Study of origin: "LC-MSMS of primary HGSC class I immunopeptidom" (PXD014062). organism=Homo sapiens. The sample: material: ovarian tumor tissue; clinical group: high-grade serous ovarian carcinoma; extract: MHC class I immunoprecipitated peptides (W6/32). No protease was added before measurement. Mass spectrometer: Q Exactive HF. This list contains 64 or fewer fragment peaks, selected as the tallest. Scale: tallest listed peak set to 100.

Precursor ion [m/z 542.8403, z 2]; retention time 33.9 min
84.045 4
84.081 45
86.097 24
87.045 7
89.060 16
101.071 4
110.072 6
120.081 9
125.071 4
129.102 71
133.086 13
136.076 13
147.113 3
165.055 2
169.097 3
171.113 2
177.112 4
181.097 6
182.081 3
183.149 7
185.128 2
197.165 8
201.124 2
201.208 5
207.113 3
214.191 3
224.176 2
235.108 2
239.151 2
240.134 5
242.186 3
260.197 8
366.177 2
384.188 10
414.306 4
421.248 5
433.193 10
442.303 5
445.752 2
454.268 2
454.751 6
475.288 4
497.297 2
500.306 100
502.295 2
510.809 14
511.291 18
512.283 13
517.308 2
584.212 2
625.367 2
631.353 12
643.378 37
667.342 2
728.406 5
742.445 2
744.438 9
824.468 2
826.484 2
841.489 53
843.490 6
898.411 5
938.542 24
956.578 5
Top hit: KITVPASQKL, 0.99
Chemical formula: C49H89N13O14
Precursor mass error: +0.8 ppm
Intensity explained: 24%
Bonds covered: 6 of 9
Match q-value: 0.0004
Neutral mass: 1083.666 Da
Marked peaks: imm Q-NH3 at 84.045 | imm K-NH3 at 84.081 | imm L/I at 86.097 | imm Q at 101.071 | a2+ at 214.191 | b2-H2O+ at 224.176 | b2+ at 242.186 | y2+ at 260.197 | a4+ at 414.306 | b4+ at 442.303 | y4+ at 475.288 | y6-H2O+ at 625.367 | y6+ at 643.378 | y7+ at 742.445 | y8+ at 843.490 | y9+ at 956.578